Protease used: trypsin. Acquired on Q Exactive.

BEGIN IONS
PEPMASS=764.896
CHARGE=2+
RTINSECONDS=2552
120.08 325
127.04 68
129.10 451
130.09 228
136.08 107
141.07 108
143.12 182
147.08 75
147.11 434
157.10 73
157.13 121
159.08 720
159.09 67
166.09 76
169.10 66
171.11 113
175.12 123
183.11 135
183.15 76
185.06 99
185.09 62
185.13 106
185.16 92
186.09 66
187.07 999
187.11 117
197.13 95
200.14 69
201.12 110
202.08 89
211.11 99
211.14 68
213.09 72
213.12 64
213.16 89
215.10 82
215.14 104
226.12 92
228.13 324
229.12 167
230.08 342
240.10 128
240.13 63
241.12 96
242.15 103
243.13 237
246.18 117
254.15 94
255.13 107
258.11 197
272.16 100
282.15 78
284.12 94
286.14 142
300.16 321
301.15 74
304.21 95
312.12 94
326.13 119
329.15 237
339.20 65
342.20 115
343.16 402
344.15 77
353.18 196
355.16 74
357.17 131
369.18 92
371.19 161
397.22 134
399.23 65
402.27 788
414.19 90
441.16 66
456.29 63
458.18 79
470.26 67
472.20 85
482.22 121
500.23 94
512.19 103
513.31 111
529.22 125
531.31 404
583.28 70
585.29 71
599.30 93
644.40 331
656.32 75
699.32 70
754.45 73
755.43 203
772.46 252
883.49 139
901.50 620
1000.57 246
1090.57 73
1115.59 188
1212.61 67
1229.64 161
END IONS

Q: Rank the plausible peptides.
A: DALNDVEQLEVGVK
Match probability: 0.99
Alternatives: none

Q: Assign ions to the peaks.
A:
m/z 129.10: y1-H2O
m/z 130.09: y1-NH3
m/z 147.11: y1
m/z 157.10: int VG
m/z 157.13: int AL-CO
m/z 159.08: a2
m/z 185.13: int AL
m/z 187.07: b2
m/z 187.11: int DV-CO
m/z 200.14: int LN-CO
m/z 201.12: int VE-CO
m/z 202.08: int ND-CO
m/z 211.11: int VE-H2O
m/z 215.10: int DV
m/z 215.14: int LE-CO
m/z 228.13: int LN
m/z 229.12: int VE
m/z 230.08: int ND
m/z 240.10: int EQ-H2O
m/z 242.15: int QL
m/z 243.13: int LE
m/z 246.18: y2
m/z 258.11: int EQ
m/z 272.16: a3
m/z 282.15: b3-H2O
m/z 286.14: int EVG
m/z 300.16: b3
m/z 326.13: int DVE-H2O
m/z 329.15: int NDV
m/z 342.20: int LEV
m/z 343.16: int LND
m/z 344.15: int DVE
m/z 353.18: int EQL-H2O
m/z 357.17: int VEQ
m/z 371.19: int EQL
m/z 402.27: y4
m/z 470.26: int VEQL
m/z 472.20: int DVEQ
m/z 500.23: int EQLE
m/z 512.19: b5-NH3
m/z 513.31: y5-H2O
m/z 529.22: b5
m/z 531.31: y5
m/z 644.40: y6
m/z 754.45: y7-H2O
m/z 755.43: y7-NH3
m/z 772.46: y7
m/z 883.49: y8-H2O
m/z 901.50: y8
m/z 1000.57: y9
m/z 1115.59: y10
m/z 1212.61: y11-NH3
m/z 1229.64: y11

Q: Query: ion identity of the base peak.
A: What appears at m/z 187.07 is b2, namely the first 2 residues (DA), charge 1+.

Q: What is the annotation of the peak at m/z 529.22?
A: The signal at m/z 529.22 is annotated b5: the first 5 residues (DALND), charge 1+.

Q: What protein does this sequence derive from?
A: Pyruvate carboxylase (AA0117_g6085, A0A177DP67, Alternaria alternata), residues 698 to 711.

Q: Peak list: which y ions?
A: y1, y2, y4, y5, y6, y7, y8, y9, y10 and y11.